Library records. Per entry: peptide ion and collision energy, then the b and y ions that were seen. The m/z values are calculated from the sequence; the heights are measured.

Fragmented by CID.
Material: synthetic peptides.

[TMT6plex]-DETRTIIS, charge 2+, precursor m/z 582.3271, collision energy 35
219.134 (2)[y2] 345.197 (21)[b1] 345.711 (3)[y6²⁺] 366.198 (15)[b4²⁺] 416.722 (20)[b5²⁺] 473.264 (52)[b6²⁺] 474.240 (42)[b2] 529.806 (100)[b7²⁺]
575.287 (4)[b3] 589.367 (1)[y5] 690.414 (38)[y6] 731.389 (1)[b4] 819.457 (15)[y7] 945.520 (6)[b6]

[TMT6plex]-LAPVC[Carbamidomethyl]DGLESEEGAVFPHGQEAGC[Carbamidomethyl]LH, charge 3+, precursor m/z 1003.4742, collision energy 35
343.254 (8)[b1] 414.291 (27)[b2] 429.191 (2)[y3] 486.213 (6)[y4] 504.719 (18)[y9²⁺] 511.344 (4)[b3] 553.246 (16)[y10²⁺] 557.250 (10)[y5]
610.413 (31)[b4] 626.780 (9)[y11²⁺] 676.314 (6)[y12²⁺] 686.293 (7)[y6] 711.833 (7)[y13²⁺] 740.344 (10)[y14²⁺] 770.443 (13)[b5] 804.865 (5)[y15²⁺]
814.351 (4)[y7] 869.386 (6)[y16²⁺] 871.373 (39)[y8] 885.470 (40)[b6] 912.902 (8)[y17²⁺] 942.492 (31)[b7] 977.423 (9)[y18²⁺] 1008.432 (14)[y9]
1033.965 (3)[y19²⁺] 1055.576 (36)[b8] 1062.476 (26)[y20²⁺] 1069.525 (17)[b18²⁺] 1098.036 (11)[b19²⁺] 1105.484 (100)[y10] 1119.990 (1)[y21²⁺] 1162.065 (7)[b20²⁺]
1184.618 (56)[b9] 1200.005 (3)[y22²⁺] 1226.586 (24)[b21²⁺] 1249.539 (2)[y23²⁺] 1252.553 (51)[y11] 1262.105 (12)[b22²⁺] 1271.650 (13)[b10] 1290.615 (8)[b23²⁺]
1298.066 (7)[y24²⁺] 1333.584 (8)[y25²⁺] 1351.621 (15)[y12] 1370.631 (23)[b24²⁺] 1400.693 (9)[b11] 1422.658 (3)[y13] 1427.173 (45)[b25²⁺] 1479.680 (9)[y14]
1529.735 (8)[b12] 1586.757 (3)[b13] 1608.722 (3)[y15] 1657.794 (9)[b14] 1737.765 (1)[y16] 1756.862 (16)[b15] 1824.797 (2)[y17] 1903.931 (15)[b16]

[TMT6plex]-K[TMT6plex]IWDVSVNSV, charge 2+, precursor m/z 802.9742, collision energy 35
319.161 (1)[y3] 550.847 (25)[b5²⁺] 587.428 (9)[b1] 594.363 (42)[b6²⁺] 604.330 (2)[y6] 643.897 (40)[b7²⁺] 700.919 (100)[b8²⁺] 744.435 (40)[b9²⁺]
886.591 (5)[b3] 905.436 (1)[y8] 1001.618 (15)[b4] 1100.687 (13)[b5] 1187.719 (7)[b6] 1286.787 (7)[b7]

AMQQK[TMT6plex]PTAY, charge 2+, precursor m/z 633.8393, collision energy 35
253.118 (2)[y2] 331.143 (3)[b3] 354.166 (1)[y3] 408.734 (4)[b5²⁺] 451.219 (76)[y4] 457.260 (2)[b6²⁺] 459.202 (3)[b4] 468.771 (2)[y6²⁺]
507.784 (8)[b7²⁺] 532.801 (14)[y7²⁺] 543.302 (98)[b8²⁺] 598.321 (2)[y8²⁺] 808.477 (14)[y5] 816.460 (100)[b5] 936.535 (9)[y6] 1014.560 (1)[b7]
1064.594 (1)[y7]

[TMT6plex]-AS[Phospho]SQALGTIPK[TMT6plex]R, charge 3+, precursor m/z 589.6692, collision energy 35
175.119 (4)[y1] 301.207 (7)[b1] 315.218 (11)[y3²⁺] 371.760 (11)[y4²⁺] 422.284 (2)[y5²⁺] 450.795 (11)[y6²⁺] 468.206 (9)[b2] 507.337 (13)[y7²⁺]
532.377 (2)[y2] 542.856 (32)[y8²⁺] 555.238 (2)[b3] 606.885 (8)[y9²⁺] 629.430 (12)[y3] 650.401 (100)[y10²⁺] 683.296 (5)[b4] 733.900 (10)[y11²⁺]
742.514 (2)[y4] 754.333 (10)[b5] 796.944 (15)[b11²⁺] 843.561 (1)[y5] 867.417 (4)[b6] 900.583 (5)[y6] 924.439 (2)[b7] 1013.667 (1)[y7]

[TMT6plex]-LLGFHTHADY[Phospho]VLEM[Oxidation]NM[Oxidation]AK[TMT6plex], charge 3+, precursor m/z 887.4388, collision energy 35
343.254 (24)[b1] 376.276 (32)[y1] 428.217 (2)[y5²⁺] 447.313 (6)[y2] 456.338 (3)[b2] 513.360 (2)[b3] 518.300 (4)[b7²⁺] 553.819 (8)[b8²⁺]
594.348 (4)[y3] 598.814 (1)[y8²⁺] 611.333 (15)[b9²⁺] 660.428 (5)[b4] 708.391 (8)[y4] 720.329 (1)[y9²⁺] 732.847 (18)[b10²⁺] 777.843 (2)[y10²⁺]
782.382 (41)[b11²⁺] 797.487 (5)[b5] 813.361 (5)[y11²⁺] 838.924 (44)[b12²⁺] 855.427 (100)[y5] 898.535 (8)[b6] 903.445 (21)[b13²⁺] 932.415 (3)[y13²⁺]
976.963 (10)[b14²⁺] 984.469 (8)[y6] 1000.944 (2)[y14²⁺] 1033.984 (11)[b15²⁺] 1035.594 (4)[b7] 1074.478 (2)[y15²⁺] 1097.553 (9)[y7] 1102.989 (2)[y16²⁺]
1106.631 (3)[b8] 1107.502 (9)[b16²⁺] 1143.020 (7)[b17²⁺] 1159.531 (4)[y17²⁺] 1196.622 (2)[y8] 1221.658 (4)[b9] 1439.651 (2)[y9] 1554.678 (2)[y10]
1563.756 (1)[b11] 1625.715 (2)[y11] 1676.840 (2)[b12]

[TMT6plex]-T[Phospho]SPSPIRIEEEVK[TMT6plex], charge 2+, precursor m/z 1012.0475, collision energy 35
376.276 (25)[y1] 411.184 (6)[b1] 475.344 (14)[y2] 498.216 (3)[b2] 566.332 (2)[y7²⁺] 595.269 (1)[b3] 604.387 (25)[y3] 671.401 (3)[y9²⁺]
682.301 (2)[b4] 714.917 (7)[y10²⁺] 733.429 (26)[y4] 763.443 (24)[y11²⁺] 806.959 (100)[y12²⁺] 824.413 (45)[b12²⁺] 862.472 (7)[y5] 975.556 (11)[y6]
1048.539 (5)[b7] 1131.657 (4)[y7] 1161.623 (4)[b8] 1244.741 (1)[y8] 1290.666 (8)[b9] 1341.794 (15)[y9] 1419.708 (6)[b10] 1428.826 (3)[y10]
1525.879 (25)[y11] 1548.751 (9)[b11] 1612.911 (21)[y12] 1647.819 (14)[b12]

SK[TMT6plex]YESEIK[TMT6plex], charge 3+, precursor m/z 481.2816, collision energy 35
245.184 (2)[y2²⁺] 304.684 (1)[b3²⁺] 309.705 (3)[y3²⁺] 353.221 (21)[y4²⁺] 369.205 (19)[b4²⁺] 376.276 (100)[y1] 412.721 (17)[b5²⁺] 417.742 (4)[y5²⁺]
445.297 (21)[b2] 489.360 (59)[y2] 499.274 (6)[y6²⁺] 533.785 (59)[b7²⁺] 608.361 (8)[b3] 618.402 (12)[y3] 705.434 (19)[y4] 737.403 (19)[b4]
824.435 (3)[b5] 953.478 (4)[b6]

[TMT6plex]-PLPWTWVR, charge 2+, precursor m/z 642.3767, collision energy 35
274.187 (2)[y2] 327.223 (3)[b1] 440.307 (54)[b2] 460.267 (4)[y3] 537.360 (2)[b3] 561.314 (5)[y4] 723.439 (17)[b4] 747.394 (5)[y5]
824.487 (35)[b5] 844.446 (100)[y6] 957.531 (11)[y7] 1010.566 (28)[b6] 1109.635 (26)[b7]